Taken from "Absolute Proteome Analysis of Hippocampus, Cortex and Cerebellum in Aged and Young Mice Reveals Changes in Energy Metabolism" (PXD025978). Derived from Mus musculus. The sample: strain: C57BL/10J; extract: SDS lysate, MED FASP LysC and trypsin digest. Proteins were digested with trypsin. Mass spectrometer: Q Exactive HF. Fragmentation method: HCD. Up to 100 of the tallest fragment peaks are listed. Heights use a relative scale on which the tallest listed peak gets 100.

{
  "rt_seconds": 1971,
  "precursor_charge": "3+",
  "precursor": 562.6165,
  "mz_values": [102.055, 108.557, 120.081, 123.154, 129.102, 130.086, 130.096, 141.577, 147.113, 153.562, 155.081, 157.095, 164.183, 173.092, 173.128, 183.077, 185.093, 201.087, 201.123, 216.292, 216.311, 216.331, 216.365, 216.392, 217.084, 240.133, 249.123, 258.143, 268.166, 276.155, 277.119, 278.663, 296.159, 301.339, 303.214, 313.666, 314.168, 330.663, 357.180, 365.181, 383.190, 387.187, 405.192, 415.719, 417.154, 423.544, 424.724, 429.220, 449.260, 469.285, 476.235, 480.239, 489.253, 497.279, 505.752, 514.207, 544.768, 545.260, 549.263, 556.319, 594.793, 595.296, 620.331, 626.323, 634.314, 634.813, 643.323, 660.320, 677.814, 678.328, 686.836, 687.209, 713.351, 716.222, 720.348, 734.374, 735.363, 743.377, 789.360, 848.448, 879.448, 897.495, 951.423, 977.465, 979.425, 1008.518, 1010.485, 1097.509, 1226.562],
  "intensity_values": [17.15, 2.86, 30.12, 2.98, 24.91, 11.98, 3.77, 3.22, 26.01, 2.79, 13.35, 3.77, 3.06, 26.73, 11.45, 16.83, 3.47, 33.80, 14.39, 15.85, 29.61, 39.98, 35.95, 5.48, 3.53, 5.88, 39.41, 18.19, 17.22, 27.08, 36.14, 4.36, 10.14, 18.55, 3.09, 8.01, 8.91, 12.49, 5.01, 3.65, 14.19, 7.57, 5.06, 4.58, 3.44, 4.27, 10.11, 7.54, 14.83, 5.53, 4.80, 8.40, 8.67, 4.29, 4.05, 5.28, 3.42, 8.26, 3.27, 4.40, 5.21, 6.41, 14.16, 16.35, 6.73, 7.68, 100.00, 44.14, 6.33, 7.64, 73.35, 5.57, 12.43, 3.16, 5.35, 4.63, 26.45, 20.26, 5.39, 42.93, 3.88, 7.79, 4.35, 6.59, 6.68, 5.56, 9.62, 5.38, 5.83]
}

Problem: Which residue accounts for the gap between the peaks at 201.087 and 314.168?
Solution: The interval measures 113.081 and matches leucine or isoleucine (L/I), residue mass 113.084.

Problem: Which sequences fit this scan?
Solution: EAISPGRSVEPSAEEK (99%)

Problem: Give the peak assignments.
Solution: 147.113 y1 | 276.155 y2 | 405.192 y3 | 476.235 y4 | 660.320 y6 | 330.663 y6^2 | 789.360 y7 | 594.793 y11^2 | 643.323 y12^2 | 686.836 y13^2 | 743.377 y14^2 | 201.087 b2 | 314.168 b3 | 129.102 y1-18 | 130.086 y1-17 | 258.143 y2-18 | 387.187 y3-18 | 545.260 y5-18 | 634.314 y12-18^2 | 634.813 y12-17^2 | 678.328 y13-17^2 | 734.374 y14-18^2 | 183.077 b2-18 | 296.159 b3-18 | 383.190 b4-18 | 480.239 b5-18 | 1008.518 b10-18 | 102.055 a1 | 173.092 a2 | 155.081 internal PG | 157.095 internal SP-28 | 173.128 internal IS-28 | 185.093 internal SP | 201.123 internal IS | 497.279 internal PGRSV | 626.323 internal PGRSVE | 595.296 y11^2 isotope

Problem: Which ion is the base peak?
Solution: The ion at m/z 643.323 is y12^2, corresponding to the last 12 residues (PGRSVEPSAEEK), charge 2+.

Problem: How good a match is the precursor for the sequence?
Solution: The error is +0.5 ppm, given a calculated m/z of 562.6162.

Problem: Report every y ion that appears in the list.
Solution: y1, y2, y3, y4, y6, y7, y11, y12, y13 and y14.